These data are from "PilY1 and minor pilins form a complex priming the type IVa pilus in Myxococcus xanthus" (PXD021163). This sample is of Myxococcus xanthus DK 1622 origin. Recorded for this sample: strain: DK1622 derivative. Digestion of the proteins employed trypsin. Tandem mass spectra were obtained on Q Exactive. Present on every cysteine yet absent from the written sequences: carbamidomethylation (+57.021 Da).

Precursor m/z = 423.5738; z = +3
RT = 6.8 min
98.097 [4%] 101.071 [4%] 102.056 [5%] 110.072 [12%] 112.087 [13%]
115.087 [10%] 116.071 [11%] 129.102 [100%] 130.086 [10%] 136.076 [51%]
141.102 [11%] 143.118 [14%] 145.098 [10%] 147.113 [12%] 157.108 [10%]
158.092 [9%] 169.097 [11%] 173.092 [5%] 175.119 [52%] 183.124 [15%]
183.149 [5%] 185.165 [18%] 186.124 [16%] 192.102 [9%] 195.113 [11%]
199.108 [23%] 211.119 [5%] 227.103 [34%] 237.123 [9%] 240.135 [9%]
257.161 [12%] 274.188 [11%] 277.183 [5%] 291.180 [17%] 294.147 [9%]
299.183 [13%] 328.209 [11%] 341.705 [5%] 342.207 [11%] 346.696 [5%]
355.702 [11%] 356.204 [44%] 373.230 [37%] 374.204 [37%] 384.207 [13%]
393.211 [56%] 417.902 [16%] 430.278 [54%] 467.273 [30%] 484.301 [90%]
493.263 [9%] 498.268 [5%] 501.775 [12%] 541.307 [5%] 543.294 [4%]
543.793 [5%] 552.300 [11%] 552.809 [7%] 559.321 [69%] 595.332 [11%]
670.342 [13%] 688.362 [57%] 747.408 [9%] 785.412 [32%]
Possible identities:
* RAAGKPEEGVVR (99%)
Calculated monoisotopic mass: 1267.6997 Da; Precursor error: -0.1 ppm; Cleavages seen: 8 of 11; Protein match: histidine kinase (MXAN_6964, Q1CWZ4); Residues: 413-424; Organism: Myxococcus xanthus; Residues the ladder does not order: R1-A3, G9-V10
Labelled peaks:
98.097 [4%] [unknown] 101.071 [4%] [unknown] 102.056 [5%] [imm. E] 110.072 [12%] [unknown] 112.087 [13%] [imm. R-NH3]
115.087 [10%] [unknown] 116.071 [11%] [unknown] 129.102 [100%] [unknown] 130.086 [10%] [unknown] 136.076 [51%] [unknown]
141.102 [11%] [unknown] 143.118 [14%] [unknown] 145.098 [10%] [unknown] 147.113 [12%] [unknown] 157.108 [10%] [y1-H2O]
158.092 [9%] [y1-NH3] 169.097 [11%] [unknown] 173.092 [5%] [unknown] 175.119 [52%] [y1] 183.124 [15%] [unknown]
183.149 [5%] [unknown] 185.165 [18%] [unknown] 186.124 [16%] [GK internal] 192.102 [9%] [unknown] 195.113 [11%] [unknown]
199.108 [23%] [PE-CO internal] 211.119 [5%] [b2-NH3] 227.103 [34%] [PE internal] 237.123 [9%] [unknown] 240.135 [9%] [unknown]
257.161 [12%] [y2-NH3] 274.188 [11%] [y2] 277.183 [5%] [unknown] 291.180 [17%] [b6++] 294.147 [9%] [unknown]
299.183 [13%] [b3] 328.209 [11%] [a4] 341.705 [5%] [unknown] 342.207 [11%] [unknown] 346.696 [5%] [b7-H2O++]
355.702 [11%] [b7++] 356.204 [44%] [b4] 373.230 [37%] [unknown] 374.204 [37%] [unknown] 384.207 [13%] [y7-H2O++]
393.211 [56%] [y7++] 417.902 [16%] [parent-NH3+++] 430.278 [54%] [y4] 467.273 [30%] [b5-NH3] 484.301 [90%] [b5]
493.263 [9%] [unknown] 498.268 [5%] [b10++] 501.775 [12%] [unknown] 541.307 [5%] [y5-H2O] 543.294 [4%] [unknown]
543.793 [5%] [unknown] 552.300 [11%] [unknown] 552.809 [7%] [unknown] 559.321 [69%] [y5] 595.332 [11%] [unknown]
670.342 [13%] [unknown] 688.362 [57%] [y6] 747.408 [9%] [unknown] 785.412 [32%] [y7]